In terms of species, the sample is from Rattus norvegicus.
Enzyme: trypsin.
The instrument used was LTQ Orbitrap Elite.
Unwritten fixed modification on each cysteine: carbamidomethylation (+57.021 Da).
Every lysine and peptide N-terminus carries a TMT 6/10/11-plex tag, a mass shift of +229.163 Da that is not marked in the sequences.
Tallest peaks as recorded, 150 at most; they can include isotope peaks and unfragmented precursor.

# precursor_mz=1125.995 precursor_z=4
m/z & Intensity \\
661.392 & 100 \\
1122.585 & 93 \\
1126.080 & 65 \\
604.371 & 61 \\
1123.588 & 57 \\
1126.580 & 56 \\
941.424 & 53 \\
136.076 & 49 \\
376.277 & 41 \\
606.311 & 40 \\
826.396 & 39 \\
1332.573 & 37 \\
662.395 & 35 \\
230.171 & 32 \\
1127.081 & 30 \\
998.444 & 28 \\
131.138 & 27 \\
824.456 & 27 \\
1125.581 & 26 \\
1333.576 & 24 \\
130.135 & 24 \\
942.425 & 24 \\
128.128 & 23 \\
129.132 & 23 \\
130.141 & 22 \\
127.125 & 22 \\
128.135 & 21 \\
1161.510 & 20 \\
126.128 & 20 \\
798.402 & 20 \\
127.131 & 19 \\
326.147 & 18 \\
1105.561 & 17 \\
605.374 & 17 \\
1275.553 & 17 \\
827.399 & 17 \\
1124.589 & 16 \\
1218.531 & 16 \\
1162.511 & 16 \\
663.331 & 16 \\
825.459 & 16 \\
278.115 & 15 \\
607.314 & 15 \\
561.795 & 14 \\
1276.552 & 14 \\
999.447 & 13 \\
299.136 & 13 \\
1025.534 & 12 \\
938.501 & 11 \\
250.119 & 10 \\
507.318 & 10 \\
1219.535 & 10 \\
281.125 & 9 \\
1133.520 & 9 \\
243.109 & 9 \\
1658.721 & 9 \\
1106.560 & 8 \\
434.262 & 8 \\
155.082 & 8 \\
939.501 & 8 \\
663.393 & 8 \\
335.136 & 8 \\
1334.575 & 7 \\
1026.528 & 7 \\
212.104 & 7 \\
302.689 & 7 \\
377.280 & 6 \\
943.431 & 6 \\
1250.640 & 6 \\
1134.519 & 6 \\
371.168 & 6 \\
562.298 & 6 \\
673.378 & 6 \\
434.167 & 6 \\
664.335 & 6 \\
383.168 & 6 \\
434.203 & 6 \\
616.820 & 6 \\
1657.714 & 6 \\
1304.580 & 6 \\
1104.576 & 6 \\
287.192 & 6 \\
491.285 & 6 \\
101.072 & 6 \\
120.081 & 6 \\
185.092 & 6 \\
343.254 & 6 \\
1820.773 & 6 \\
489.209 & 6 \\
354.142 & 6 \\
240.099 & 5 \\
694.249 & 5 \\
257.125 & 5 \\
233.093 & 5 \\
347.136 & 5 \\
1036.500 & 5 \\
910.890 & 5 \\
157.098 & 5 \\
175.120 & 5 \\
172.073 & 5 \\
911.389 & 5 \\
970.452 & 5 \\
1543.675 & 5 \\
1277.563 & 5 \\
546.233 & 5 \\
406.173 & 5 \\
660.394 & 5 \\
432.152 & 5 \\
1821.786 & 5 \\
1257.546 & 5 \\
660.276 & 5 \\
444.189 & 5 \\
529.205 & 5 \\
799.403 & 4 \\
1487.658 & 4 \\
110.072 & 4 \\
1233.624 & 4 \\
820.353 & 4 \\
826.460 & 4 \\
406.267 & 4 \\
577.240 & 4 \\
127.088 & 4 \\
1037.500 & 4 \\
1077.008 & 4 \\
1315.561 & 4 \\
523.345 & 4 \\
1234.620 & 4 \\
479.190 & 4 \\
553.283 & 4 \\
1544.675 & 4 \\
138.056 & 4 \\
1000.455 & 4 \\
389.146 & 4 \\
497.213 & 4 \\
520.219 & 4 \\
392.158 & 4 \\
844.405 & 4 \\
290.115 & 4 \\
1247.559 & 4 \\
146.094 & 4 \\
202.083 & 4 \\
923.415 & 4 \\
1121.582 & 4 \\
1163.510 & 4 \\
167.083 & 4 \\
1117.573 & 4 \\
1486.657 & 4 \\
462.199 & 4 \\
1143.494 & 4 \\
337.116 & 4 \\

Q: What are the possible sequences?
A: GFGDGYN[Deamidated]GYGGGPGGNYGSGNYNDFGNYNQQPSNYGPMK (0.99)

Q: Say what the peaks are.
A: 661.392 y4; 1122.585 y8; 604.371 y3; 1123.588 y8 M+1; 941.424 b7; 136.076 imm(Y); 376.277 y1; 606.311 b4; 826.396 b6; 1332.573 b12; 662.395 y4 M+1; 230.171 intact tag; 998.444 b8; 131.138 reporter; 824.456 y5; 1333.576 b12 M+1; 130.135 reporter; 942.425 b7 M+1; 128.128 reporter; 129.132 reporter; 130.141 reporter; 127.125 reporter; 128.135 reporter; 1161.510 b9; 126.128 reporter; 798.402 a6; 127.131 reporter; 326.147 int PGGN; 1105.561 y8-NH3; 605.374 y3 M+1; 1275.553 b11; 827.399 b6 M+1; 1124.589 y8 M+2; 1218.531 b10; 1162.511 b9 M+1; 663.331 b5; 825.459 y5 M+1; 278.115 int NY; 607.314 b4 M+1; 561.795 y8²⁺; 1276.552 b11 M+1; 999.447 b8 M+1; 299.136 int PSN; 1025.534 y7; 938.501 y6; 250.119 int NY-CO; 507.318 y2; 1219.535 b10 M+1; 281.125 int PSN-H2O; 1133.520 a9; 243.109 int NQ; 1658.721 b16 M+1; 1106.560 y8-NH3 M+1; 434.262 b2; 155.082 int GP; 939.501 y6 M+1; 663.393 y4 M+2; 335.136 int GNY; 1334.575 b12 M+2; 212.104 int GGP; 302.689 y3²⁺; 377.280 y1 M+1; 943.431 b7 M+2; 1250.640 y9; 1134.519 a9 M+1; 371.168 int NQQ; 562.298 y8²⁺ M+1; 434.167 int NDFG; 664.335 b5 M+1; 616.820 y9-H2O²⁺; 1657.714 b16; 1304.580 a12; 1104.576 y8-H2O; 287.192 b1; 491.285 b3; 101.072 imm(Q); 120.081 imm(F); 185.092 int PS; 1820.773 b17; 489.209 int PGGNY; 257.125 int QQ; 157.098 int PS-CO; 172.073 int GN; 970.452 a8; 1543.675 b15; 1277.563 b11 M+2; 546.233 int PGGNYG; 406.173 int YNQ; 1821.786 b17 M+1; 1257.546 b11-H2O; 799.403 a6 M+1; 1487.658 b14 M+1; 1233.624 y9-NH3; 826.460 y5 M+2; 406.267 a2; 127.088 int GP-CO; 1234.620 y9-NH3 M+1; 553.283 y8-NH3²⁺; 1544.675 b15 M+1; 1000.455 b8 M+2; 520.219 int NYNQ; 392.158 int NYN; 1247.559 a11; 202.083 int SN; 923.415 b7-H2O; 1163.510 b9 M+2; 167.083 int PS-H2O; 1486.657 b14; 462.199 int PSNY; 1143.494 b9-H2O

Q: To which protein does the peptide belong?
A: Isoform A2b of Heterogeneous nuclear ribonucleoproteins A2/B1 (Hnrnpa2b1, A7VJC2-3), residues 227 to 265.

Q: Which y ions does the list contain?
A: y1, y2, y3, y4, y5, y6, y7, y8 and y9.